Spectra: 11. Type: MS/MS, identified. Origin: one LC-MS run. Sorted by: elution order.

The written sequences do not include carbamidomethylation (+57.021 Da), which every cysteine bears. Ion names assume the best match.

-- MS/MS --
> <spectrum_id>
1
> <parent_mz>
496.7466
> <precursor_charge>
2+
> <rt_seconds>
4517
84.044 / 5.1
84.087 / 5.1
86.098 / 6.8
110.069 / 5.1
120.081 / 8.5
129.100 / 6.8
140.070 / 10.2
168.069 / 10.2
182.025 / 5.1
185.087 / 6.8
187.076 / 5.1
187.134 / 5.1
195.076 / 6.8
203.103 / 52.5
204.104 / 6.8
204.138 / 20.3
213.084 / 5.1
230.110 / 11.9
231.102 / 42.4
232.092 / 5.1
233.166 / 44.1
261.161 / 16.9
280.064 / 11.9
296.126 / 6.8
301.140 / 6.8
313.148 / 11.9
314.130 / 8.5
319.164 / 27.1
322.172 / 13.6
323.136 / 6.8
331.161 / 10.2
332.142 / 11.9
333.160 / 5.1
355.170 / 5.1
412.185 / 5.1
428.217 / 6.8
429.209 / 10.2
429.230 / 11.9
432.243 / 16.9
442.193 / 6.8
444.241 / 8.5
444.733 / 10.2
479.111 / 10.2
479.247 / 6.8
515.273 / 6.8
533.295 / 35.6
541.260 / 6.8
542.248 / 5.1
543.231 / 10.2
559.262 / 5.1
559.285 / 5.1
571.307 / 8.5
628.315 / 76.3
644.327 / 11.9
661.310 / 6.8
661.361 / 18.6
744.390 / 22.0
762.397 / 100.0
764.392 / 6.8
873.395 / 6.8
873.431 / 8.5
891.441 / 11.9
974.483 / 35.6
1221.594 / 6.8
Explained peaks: 762.40 (y7); 203.10 (a2); 231.10 (b2); 533.30 (y5); 319.16 (y3); 744.39 (y7-H2O); 204.14 (y2); 661.36 (y6); 432.24 (y4); 322.17 (y6-H2O(2+)); 230.11 (internal TQ); 313.15 (internal TQT-H2O); 332.14 (b3); 644.33 (y6-NH3); 891.44 (y8); 331.16 (internal TQT); 543.23 (b5-H2O); 314.13 (b3-H2O); 444.24 (internal TQTI); 873.43 (y8-H2O); 86.10 (imm L/I); 129.10 (y1-H2O); 204.10 (a2 13C); 301.14 (y3-H2O); 442.19 (b4-H2O); 515.27 (y5-H2O); 84.04 (imm E-H2O); 213.08 (b2-H2O)
Call: TETQTIDGK (very strong)
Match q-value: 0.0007
Stretches of unproven order: G8-K9

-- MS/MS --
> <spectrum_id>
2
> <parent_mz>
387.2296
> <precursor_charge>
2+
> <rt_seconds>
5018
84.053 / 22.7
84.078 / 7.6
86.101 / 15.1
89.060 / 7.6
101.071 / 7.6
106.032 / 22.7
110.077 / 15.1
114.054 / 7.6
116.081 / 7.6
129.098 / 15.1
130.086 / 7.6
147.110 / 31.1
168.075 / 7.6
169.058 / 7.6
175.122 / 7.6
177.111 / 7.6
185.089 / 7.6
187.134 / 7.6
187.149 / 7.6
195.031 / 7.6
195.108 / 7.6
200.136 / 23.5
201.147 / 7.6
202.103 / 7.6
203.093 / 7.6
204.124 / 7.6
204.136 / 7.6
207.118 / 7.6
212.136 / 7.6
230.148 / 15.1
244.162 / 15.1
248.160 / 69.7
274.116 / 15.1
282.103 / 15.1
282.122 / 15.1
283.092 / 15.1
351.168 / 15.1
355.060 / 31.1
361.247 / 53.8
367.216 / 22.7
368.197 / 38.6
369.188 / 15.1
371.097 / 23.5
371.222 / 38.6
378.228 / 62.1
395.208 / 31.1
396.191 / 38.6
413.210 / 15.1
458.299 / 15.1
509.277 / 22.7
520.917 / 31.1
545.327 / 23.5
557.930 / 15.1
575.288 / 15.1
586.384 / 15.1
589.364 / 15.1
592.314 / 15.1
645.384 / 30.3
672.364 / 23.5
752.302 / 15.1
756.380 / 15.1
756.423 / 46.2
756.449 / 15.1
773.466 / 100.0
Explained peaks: 248.16 (y2); 378.23 (p-H2O(2+)); 361.25 (y3); 396.19 (b4-NH3); 147.11 (y1); 395.21 (b4-H2O); 645.38 (y6); 509.28 (b5-NH3); 129.10 (y1-H2O); 230.15 (y2-H2O); 282.12 (b3-H2O); 283.09 (b3-NH3); 413.21 (b4); 84.08 (imm K-NH3); 101.07 (a1); 130.09 (y1-NH3); 168.08 (b2-H2O); 169.06 (b2-NH3)
Call: QGNIITK (very strong)
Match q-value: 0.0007
Stretches of unproven order: G2-I4

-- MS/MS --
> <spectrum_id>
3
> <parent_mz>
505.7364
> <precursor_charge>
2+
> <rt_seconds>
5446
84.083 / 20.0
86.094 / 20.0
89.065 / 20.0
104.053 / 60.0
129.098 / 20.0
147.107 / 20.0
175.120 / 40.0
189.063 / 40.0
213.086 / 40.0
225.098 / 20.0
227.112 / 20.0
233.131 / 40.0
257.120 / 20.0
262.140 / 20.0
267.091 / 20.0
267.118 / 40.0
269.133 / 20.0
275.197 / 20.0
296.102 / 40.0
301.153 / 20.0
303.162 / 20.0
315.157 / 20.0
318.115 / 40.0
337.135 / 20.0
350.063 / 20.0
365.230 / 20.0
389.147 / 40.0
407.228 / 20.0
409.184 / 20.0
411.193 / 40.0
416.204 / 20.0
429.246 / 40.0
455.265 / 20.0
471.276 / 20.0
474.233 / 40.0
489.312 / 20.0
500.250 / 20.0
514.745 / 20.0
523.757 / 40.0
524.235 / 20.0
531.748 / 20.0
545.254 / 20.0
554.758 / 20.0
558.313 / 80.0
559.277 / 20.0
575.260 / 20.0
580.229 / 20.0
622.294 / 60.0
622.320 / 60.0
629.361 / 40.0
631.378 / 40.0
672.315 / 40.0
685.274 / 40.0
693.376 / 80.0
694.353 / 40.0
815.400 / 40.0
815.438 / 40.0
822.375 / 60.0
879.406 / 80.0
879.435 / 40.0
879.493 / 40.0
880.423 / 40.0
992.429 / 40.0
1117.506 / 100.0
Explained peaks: 558.31 (y5-CH4SO); 693.38 (y6); 104.05 (imm M); 622.32 (y5); 822.38 (y7); 189.06 (b2); 318.12 (b3); 389.15 (b4); 629.36 (y6-CH4SO); 879.44 (y8); 84.08 (imm K-NH3); 86.09 (imm L/I); 129.10 (y1-H2O); 303.16 (y5-NH3(2+)); 407.23 (y3)
Call: MGEASQM(ox)LK (very strong)
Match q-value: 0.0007
Stretches of unproven order: S5-Q6, M7-K9

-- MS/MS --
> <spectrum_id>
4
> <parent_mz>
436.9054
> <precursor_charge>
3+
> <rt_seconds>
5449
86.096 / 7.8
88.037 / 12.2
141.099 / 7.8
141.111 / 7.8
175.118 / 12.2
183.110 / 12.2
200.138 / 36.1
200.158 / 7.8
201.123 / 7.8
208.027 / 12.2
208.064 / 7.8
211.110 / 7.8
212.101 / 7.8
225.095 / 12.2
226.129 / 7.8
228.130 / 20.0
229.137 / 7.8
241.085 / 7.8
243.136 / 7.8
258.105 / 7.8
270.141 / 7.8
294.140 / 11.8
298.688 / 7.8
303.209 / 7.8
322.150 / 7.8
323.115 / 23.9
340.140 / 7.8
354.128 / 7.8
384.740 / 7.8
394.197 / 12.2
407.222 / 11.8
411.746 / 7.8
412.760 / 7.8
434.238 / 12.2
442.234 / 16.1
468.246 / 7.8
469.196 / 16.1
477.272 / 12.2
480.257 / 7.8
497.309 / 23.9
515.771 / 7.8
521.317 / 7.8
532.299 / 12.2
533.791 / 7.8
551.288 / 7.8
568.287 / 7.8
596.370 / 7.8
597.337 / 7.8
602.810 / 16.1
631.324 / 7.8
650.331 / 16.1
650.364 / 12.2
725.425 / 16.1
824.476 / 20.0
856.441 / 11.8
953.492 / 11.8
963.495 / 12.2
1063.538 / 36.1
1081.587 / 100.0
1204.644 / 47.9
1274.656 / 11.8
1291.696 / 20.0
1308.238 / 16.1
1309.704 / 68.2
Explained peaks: 1081.59 (y9); 200.14 (a2); 1063.54 (y9-H2O); 497.31 (y4); 228.13 (b2); 824.48 (y7); 725.43 (y6); 175.12 (y1); 477.27 (y8(2+)); 532.30 (y9-H2O(2+)); 953.49 (y8); 86.10 (imm L/I); 211.11 (b2-NH3); 229.14 (b2 13C); 298.69 (y5(2+)); 303.21 (y2); 412.76 (y7(2+)); 468.25 (y8-H2O(2+)); 480.26 (y4-NH3); 596.37 (y5)
Call: NIQEVEVGHKR (very strong)
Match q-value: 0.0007
Protein match: Phosphoglycerate kinase (pgk, A0ABD7CDI2)
Stretches of unproven order: N1-I2, G8-H9

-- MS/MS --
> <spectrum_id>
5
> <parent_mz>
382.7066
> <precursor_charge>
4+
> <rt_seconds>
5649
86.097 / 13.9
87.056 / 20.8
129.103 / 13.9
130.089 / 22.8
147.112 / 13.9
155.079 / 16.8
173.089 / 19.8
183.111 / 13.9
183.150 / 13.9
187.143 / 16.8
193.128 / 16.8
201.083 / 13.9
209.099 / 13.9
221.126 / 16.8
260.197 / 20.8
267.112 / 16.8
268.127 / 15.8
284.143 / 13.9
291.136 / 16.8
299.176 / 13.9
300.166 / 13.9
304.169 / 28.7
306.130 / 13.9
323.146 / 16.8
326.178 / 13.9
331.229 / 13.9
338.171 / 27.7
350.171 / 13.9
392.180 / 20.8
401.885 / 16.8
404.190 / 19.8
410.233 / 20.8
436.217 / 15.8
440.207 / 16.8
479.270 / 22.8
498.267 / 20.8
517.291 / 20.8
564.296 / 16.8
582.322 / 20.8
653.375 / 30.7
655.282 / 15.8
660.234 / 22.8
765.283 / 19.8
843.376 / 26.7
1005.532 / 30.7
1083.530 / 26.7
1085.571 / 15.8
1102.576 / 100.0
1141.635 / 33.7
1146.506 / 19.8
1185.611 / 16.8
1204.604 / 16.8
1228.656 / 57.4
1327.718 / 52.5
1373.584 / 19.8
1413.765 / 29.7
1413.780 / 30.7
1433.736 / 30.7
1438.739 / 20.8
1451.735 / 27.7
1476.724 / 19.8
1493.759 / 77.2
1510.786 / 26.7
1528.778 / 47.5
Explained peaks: 1102.58 (y10); 653.38 (y6); 1005.53 (y9); 1413.77 (y13); 130.09 (y1-NH3); 87.06 (a1); 260.20 (y2); 582.32 (y5); 323.15 (internal NHA); 401.89 (y11(3+)); 1185.61 (y11-H2O); 1085.57 (y10-NH3); 86.10 (imm L/I); 129.10 (y1-H2O); 147.11 (y1); 331.23 (y3)
Call: NPLTPTNHANHAIK (very strong)
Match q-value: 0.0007
Protein match: Flagellar hook-length control protein (BIZ48_06530, A0A1Q9JC78)
Stretches of unproven order: P2-L3, T6-H8, N10-H11

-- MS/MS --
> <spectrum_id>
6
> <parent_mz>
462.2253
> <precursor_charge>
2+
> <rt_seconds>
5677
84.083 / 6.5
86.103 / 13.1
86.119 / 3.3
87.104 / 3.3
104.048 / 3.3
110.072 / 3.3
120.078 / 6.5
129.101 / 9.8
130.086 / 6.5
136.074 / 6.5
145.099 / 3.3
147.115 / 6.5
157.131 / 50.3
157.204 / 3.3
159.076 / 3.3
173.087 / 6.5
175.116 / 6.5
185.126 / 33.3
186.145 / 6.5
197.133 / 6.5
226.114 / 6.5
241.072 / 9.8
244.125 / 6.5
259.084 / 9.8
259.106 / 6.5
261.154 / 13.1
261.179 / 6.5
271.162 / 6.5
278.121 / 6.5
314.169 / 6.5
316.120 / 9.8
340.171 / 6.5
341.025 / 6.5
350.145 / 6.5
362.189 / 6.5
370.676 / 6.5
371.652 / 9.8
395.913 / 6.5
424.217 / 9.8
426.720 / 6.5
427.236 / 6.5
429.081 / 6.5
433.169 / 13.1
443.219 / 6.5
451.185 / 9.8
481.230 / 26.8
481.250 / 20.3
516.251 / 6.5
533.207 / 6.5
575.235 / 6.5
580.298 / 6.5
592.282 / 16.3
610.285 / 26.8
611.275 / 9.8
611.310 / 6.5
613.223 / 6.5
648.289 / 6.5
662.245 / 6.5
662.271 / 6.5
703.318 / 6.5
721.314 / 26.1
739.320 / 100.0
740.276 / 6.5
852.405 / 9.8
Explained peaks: 739.32 (y6); 157.13 (a2); 185.13 (b2); 610.29 (y5); 721.31 (y6-H2O); 481.25 (y4); 592.28 (y5-H2O); 261.15 (y2); 129.10 (y1-H2O); 424.22 (y3); 852.41 (y7); 84.08 (imm K-NH3); 130.09 (y1-NH3); 136.07 (imm Y); 147.12 (y1); 244.13 (y2-NH3); 314.17 (b3); 426.72 (y7(2+)); 443.22 (b4)
Call: ALEEGYNK (very strong)
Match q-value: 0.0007
Stretches of unproven order: none

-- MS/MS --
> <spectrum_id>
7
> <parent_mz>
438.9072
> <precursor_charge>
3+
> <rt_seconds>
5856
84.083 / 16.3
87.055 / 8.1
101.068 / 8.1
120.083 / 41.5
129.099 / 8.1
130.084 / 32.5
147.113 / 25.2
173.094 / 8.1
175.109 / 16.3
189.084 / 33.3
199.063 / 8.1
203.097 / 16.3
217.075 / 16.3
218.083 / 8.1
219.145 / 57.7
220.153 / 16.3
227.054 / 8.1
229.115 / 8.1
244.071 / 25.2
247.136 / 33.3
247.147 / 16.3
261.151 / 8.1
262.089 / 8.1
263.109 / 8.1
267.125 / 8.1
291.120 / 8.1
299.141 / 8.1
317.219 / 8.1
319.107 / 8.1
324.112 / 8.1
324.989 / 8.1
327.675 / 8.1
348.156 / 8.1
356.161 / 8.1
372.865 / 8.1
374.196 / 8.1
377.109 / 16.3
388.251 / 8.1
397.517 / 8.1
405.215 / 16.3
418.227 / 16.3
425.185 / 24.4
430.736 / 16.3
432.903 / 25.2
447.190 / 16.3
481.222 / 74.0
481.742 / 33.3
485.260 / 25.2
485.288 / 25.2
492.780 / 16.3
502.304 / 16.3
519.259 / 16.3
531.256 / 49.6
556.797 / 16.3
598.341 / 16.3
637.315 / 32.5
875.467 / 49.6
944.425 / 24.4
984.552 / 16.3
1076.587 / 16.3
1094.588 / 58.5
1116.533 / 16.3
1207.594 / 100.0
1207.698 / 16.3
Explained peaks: 1094.59 (y10-H2O); 130.08 (y1-NH3); 147.11 (y1); 432.90 (p-H2O(3+)); 84.08 (imm K-NH3); 175.11 (a2); 203.10 (b2); 492.78 (y9(2+)); 519.26 (b5); 556.80 (y10(2+)); 598.34 (y11-H2O(2+)); 984.55 (y9); 87.06 (imm N); 101.07 (y2-NH3(2+)); 129.10 (y1-H2O)
Call: TTQTSINHTLAK (strong)
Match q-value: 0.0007
Stretches of unproven order: T4-S5, I6-A11

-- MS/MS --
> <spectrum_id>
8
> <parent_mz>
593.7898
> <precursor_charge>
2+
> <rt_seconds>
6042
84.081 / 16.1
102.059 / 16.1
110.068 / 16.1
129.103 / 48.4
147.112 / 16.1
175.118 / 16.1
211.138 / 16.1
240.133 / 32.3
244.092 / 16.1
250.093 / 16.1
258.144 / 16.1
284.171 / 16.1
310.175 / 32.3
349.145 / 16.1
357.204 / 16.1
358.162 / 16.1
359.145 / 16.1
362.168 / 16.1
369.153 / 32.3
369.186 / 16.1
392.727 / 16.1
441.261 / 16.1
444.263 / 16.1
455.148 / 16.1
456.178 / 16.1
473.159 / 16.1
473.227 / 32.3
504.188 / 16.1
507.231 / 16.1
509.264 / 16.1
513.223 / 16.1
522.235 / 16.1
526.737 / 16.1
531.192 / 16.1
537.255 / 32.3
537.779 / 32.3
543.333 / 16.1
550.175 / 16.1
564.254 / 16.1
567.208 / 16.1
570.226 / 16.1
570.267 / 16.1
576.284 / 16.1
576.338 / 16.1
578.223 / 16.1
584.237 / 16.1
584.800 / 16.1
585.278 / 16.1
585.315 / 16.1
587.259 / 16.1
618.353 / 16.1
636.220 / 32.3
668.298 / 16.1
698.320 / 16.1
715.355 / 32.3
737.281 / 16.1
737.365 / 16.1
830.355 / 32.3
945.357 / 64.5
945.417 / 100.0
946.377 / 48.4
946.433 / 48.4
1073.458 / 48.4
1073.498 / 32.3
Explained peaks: 945.42 (y7); 129.10 (y1-H2O); 946.43 (y7 13C); 310.18 (y2); 473.23 (y3); 537.26 (y8(2+)); 715.36 (y5); 830.36 (y6); 1073.50 (y8); 84.08 (imm K-NH3); 147.11 (y1); 349.15 (b6-NH3(2+)); 357.20 (b3); 358.16 (y5(2+)); 473.16 (internal DDQN); 570.27 (y4-NH3); 584.80 (p-H2O(2+)); 585.28 (p-NH3(2+)); 587.26 (y4); 698.32 (y5-NH3)
Call: IKDDQNYYK (very strong)
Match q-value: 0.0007
Stretches of unproven order: none

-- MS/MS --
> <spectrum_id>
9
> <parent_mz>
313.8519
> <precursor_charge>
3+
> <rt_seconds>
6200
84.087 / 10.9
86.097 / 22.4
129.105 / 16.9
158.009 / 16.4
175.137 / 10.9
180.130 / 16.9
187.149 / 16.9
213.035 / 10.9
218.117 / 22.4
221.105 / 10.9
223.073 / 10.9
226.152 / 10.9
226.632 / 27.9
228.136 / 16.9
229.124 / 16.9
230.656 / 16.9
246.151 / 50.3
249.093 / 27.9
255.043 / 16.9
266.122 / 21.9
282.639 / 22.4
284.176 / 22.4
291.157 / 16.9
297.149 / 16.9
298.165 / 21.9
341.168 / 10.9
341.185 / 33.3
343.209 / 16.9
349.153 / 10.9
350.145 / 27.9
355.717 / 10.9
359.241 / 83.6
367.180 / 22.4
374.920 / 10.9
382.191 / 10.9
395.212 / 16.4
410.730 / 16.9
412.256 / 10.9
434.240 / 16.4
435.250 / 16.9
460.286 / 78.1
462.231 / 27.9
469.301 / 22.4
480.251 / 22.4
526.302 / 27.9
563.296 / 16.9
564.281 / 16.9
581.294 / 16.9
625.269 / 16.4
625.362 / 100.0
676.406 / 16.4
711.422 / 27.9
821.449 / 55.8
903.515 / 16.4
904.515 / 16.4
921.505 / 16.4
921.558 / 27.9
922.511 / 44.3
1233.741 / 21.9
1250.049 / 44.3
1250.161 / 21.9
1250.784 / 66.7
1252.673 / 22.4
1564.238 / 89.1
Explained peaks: 359.24 (y3); 460.29 (y4); 246.15 (y2); 249.09 (b2-NH3); 350.15 (b3-NH3); 462.23 (b4-H2O); 86.10 (imm L/I); 282.64 (b5-NH3(2+)); 367.18 (b3); 480.25 (b4); 266.12 (b2); 180.13 (y3(2+)); 229.12 (y2-NH3); 230.66 (y4(2+)); 291.16 (b5(2+)); 563.30 (b5-H2O); 564.28 (b5-NH3); 581.29 (b5); 349.15 (b3-H2O)
Call: QHTITLAR (very strong)
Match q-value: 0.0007
Stretches of unproven order: Q1-H2, A7-R8

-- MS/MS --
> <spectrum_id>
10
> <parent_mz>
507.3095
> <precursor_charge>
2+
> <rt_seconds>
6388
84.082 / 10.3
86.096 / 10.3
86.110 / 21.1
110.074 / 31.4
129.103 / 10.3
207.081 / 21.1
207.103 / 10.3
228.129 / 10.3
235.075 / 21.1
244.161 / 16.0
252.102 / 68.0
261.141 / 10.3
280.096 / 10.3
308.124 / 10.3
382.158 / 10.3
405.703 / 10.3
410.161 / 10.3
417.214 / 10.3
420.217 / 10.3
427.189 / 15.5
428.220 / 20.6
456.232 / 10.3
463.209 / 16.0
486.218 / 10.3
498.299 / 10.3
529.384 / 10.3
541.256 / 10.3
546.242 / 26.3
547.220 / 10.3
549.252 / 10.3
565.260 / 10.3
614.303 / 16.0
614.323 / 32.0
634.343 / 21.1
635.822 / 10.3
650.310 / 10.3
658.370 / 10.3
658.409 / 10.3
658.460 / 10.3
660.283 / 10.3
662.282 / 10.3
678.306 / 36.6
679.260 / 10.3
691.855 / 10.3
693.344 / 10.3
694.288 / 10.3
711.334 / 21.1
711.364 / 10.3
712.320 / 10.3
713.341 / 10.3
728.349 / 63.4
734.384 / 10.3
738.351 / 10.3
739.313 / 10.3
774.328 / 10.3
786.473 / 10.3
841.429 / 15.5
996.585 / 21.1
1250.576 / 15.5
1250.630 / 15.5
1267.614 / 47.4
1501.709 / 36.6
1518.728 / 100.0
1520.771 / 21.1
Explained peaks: 84.08 (imm K-NH3); 86.10 (imm L/I); 129.10 (y1-H2O); 228.13 (b2); 498.30 (p-H2O(2+)); 529.38 (y4); 658.41 (y5); 786.47 (y6)
Call: QVQEILRK (strong)
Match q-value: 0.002
Stretches of unproven order: Q1-V2, I5-K8

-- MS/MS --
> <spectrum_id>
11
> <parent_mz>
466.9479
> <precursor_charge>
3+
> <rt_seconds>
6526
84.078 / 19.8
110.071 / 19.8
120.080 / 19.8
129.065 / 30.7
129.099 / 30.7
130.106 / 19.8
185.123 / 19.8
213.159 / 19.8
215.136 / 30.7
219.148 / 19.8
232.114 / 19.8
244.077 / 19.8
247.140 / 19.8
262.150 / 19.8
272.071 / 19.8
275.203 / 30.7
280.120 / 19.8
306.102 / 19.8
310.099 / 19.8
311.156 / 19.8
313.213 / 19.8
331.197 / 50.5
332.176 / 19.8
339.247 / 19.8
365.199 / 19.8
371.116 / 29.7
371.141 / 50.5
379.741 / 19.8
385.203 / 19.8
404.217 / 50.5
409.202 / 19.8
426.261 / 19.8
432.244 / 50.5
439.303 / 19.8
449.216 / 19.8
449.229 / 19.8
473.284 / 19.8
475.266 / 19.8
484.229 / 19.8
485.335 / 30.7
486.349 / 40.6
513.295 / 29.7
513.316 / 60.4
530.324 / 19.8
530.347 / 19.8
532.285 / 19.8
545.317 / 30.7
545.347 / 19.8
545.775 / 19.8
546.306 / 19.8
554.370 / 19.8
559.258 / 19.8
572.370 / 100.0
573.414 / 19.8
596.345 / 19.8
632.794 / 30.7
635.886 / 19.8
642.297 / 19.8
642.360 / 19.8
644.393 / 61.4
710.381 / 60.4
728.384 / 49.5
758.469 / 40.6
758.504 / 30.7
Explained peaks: 572.37 (y5); 710.38 (b7-H2O); 728.38 (b7); 758.47 (y7); 129.10 (y1-H2O); 275.20 (y2); 485.34 (y4); 513.30 (b5); 84.08 (imm K-NH3); 313.21 (b3); 379.74 (y7(2+)); 385.20 (internal AIEA); 426.26 (internal SPLK); 449.23 (b9-NH3(2+)); 554.37 (y5-H2O)
Call: KAIEAQSVSPLKK (very strong)
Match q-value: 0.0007
Stretches of unproven order: K1-I3, E4-A5, P10-L11

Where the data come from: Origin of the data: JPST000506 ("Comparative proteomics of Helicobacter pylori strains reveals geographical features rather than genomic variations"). Experimental condition: organism: Helicobacter pylori. Proteins were digested with trypsin.